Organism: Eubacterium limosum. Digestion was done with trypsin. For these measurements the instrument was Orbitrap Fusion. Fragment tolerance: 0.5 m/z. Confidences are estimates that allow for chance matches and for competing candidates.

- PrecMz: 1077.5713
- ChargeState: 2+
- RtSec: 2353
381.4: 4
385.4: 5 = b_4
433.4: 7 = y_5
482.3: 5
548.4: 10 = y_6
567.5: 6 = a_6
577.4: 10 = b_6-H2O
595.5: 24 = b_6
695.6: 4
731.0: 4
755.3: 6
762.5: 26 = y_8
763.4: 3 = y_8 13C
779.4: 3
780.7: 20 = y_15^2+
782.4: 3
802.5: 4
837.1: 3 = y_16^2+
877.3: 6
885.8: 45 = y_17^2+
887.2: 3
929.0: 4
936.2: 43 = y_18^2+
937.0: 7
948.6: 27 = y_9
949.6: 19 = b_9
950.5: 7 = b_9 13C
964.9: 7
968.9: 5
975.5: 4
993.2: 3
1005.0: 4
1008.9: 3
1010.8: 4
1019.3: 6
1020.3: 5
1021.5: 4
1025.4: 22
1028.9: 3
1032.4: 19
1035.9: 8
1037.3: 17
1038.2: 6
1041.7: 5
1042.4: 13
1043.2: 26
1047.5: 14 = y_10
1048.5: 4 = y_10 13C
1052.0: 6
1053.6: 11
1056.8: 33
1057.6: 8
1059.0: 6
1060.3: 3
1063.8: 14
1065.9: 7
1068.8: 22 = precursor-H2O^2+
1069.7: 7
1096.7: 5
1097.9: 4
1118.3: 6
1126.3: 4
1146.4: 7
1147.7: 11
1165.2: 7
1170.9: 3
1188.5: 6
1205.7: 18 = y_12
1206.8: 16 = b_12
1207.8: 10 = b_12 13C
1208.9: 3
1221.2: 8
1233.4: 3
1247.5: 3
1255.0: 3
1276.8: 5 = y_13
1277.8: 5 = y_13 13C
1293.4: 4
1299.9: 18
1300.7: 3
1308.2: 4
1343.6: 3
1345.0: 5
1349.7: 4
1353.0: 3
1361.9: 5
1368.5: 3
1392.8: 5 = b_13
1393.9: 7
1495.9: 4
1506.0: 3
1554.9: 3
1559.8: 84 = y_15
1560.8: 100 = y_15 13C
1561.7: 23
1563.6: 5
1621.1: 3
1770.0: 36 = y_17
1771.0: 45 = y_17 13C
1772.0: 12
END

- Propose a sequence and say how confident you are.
  VAITPIPWASAVWTIDGGSGR (confidence 99%)

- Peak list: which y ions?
  y5, y6, y8, y9, y10, y12, y13, y15, y16, y17 and y18.

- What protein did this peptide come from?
  Fe/B12 periplasmic-binding domain-containing protein (B2M23_15885, A0AAC9W4A7), residues 57 to 77; number of other genes with the same peptide: 1.